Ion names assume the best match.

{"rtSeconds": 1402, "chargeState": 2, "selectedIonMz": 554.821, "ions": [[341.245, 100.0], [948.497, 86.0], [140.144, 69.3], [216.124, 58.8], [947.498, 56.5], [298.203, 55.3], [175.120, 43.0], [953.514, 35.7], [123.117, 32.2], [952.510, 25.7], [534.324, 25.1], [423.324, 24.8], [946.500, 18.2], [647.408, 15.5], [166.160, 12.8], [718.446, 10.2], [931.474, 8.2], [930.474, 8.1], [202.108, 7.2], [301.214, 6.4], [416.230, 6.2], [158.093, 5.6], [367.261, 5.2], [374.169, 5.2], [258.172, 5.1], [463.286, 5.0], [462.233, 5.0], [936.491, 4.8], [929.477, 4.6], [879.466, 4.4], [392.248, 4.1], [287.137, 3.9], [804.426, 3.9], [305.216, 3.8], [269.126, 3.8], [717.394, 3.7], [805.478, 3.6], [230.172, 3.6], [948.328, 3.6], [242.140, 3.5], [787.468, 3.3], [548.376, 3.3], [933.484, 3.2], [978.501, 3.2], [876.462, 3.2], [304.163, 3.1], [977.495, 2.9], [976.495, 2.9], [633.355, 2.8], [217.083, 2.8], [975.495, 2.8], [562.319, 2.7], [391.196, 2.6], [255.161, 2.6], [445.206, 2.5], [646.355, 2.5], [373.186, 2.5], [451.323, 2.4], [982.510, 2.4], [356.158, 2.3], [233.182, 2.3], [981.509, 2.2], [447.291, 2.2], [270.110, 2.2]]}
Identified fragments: 175.120 is y1 +R, 304.163 is y2 +E, 391.196 is y3 +S, 462.233 is y4 +A, 646.355 is y6 +AI, 717.394 is y7 +A, 392.248 is b1 +(tmtpro)-S, 463.286 is b2 +A, 534.324 is b3 +A, 647.408 is b4 +I, 718.446 is b5 +A, 805.478 is b6 +S, 158.093 is y1-NH3, 287.137 is y2-NH3, 373.186 is y3-H2O, 374.169 is y3-NH3, 445.206 is y4-NH3, 787.468 is b6-H2O, 305.216 is tag ion
Peptide call: (tmtpro)-SAAIASER
Confidence in the match: almost certain, 99%
Molecular formula: C40[13C]7H82N12[15N]2O16
Explained intensity: 18%
Bond coverage: 7 of 7
Protein: Short transient receptor potential channel 4 (Trpc4, Q9QUQ5)
Position in protein: 803-810
Organism: Mus musculus
Precursor neutral mass: 1107.627 Da

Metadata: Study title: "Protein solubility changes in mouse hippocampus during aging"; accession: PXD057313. Material from Mus musculus was analysed. Digestion enzyme: trypsin. How were the spectra acquired? On Orbitrap Exploris 480, using HCD.